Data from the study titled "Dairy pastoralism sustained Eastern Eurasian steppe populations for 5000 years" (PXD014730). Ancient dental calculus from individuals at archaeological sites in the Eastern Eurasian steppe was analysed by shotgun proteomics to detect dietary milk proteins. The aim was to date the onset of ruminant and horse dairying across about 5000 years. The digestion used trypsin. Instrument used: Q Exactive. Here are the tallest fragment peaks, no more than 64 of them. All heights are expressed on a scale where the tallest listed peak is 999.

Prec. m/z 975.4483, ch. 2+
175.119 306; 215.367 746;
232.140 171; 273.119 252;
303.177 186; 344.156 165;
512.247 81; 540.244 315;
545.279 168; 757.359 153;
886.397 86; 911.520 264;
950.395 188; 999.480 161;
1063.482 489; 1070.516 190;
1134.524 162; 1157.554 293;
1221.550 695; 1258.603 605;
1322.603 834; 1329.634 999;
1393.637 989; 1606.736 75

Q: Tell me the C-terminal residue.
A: The residue is arginine (R).

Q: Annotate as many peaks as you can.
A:
y1+	175.119
y2+	232.140
b3+	273.119
y3+	303.177
b4+	344.156
b7-NH3+	540.244
y5+	545.279
y7-CH4SO+	757.359
y8-CH4SO+	886.397
y8+	950.395
y9-CH4SO+	999.480
y9+	1063.482
y10-CH4SO+	1070.516
y10+	1134.524
y11-CH4SO+	1157.554
y11+	1221.550
y12-CH4SO+	1258.603
y12+	1322.603
y13-CH4SO+	1329.634
y13+	1393.637
y16+	1606.736

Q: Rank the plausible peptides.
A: ASNAGGVATSALEM[Oxidation]EQNAGR
Confidence: probable

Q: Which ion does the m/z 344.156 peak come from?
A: The m/z 344.156 peak is b4+, meaning the first 4 residues (ASNA), charge 1+.

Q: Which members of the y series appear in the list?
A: y1, y2, y3, y5, y8, y9, y10, y11, y12, y13 and y16.

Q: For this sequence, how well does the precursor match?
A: We calculate m/z 975.4527, so the error is -4.5 ppm.

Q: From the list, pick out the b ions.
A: b3 and b4.